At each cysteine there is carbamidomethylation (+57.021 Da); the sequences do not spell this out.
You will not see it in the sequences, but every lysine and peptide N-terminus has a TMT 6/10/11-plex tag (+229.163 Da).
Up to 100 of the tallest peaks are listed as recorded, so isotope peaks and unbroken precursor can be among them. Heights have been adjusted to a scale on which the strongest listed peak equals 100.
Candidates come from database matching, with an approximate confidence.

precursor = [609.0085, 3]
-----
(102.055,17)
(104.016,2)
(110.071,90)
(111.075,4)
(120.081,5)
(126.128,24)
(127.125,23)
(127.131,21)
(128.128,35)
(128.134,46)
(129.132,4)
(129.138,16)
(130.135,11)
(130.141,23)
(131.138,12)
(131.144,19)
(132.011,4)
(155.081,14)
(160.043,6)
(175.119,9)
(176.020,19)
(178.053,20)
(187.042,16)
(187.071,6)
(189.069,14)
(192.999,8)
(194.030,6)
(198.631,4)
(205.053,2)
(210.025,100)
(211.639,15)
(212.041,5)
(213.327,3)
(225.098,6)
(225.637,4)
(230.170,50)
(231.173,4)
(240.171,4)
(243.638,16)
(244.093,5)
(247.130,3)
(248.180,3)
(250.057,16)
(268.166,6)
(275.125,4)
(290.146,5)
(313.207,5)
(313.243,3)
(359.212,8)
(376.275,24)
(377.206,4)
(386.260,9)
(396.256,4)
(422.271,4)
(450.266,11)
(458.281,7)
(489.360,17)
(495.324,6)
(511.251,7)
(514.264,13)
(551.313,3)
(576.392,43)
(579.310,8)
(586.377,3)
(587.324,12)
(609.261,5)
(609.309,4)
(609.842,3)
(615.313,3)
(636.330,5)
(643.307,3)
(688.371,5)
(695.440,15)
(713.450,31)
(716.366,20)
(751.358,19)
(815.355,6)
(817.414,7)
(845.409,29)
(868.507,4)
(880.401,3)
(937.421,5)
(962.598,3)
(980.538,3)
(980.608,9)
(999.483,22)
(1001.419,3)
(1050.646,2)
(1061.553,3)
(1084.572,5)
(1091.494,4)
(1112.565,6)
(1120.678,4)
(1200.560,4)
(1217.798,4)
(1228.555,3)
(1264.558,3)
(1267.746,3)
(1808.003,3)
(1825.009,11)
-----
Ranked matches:
1. EVEEEPGIHSLK - 0.99
Modified residues: only the fixed ones; Molecular formula: C75[13C]8H135N17[15N]2O26; Monoisotopic mass: 1824.0035 Da; Precursor mass error: +0.1 ppm; Intensity explained: 57%; Cleavages seen: 10 of 11; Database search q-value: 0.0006; Source protein: Hypoxia up-regulated protein 1 (HYOU1, Q9Y4L1); Residues: 452-463; Taxon: Homo sapiens; Observed mass: 1824.004 Da
Marked peaks: imm. E at 102.055, imm. H at 110.071, imm. H+i at 111.075, reporter at 126.128, reporter at 127.125, reporter at 127.131, reporter at 128.128, reporter at 128.134, reporter at 129.132, reporter at 129.138, reporter at 130.135, reporter at 130.141, reporter at 131.138, reporter at 131.144, whole tag at 230.170, whole tag+i at 231.173, internal PGI at 268.166, b1 at 359.212, y1 at 376.275, b2 at 458.281, y2 at 489.360, y3 at 576.392, b3 at 587.324, a4 at 688.371, y4-H2O at 695.440, y4 at 713.450, b4 at 716.366, a5 at 817.414, b5 at 845.409, y7-H2O at 962.598, y7 at 980.608, b7 at 999.483, a8 at 1084.572, b8 at 1112.565, parent at 1825.009

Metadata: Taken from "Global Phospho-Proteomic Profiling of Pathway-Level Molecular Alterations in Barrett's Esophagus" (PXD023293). The sample originates from Homo sapiens. Recorded for this sample: material: esophageal biopsy; multiplexed: Barrett's esophagus, paired adjacent normal and non-Barrett's control biopsies. The sample was digested using trypsin. The mass spectrometer used for acquisition was Q Exactive HF-X. Multiply charged fragments may be listed at their singly charged m/z, since the data were charge-deconvoluted.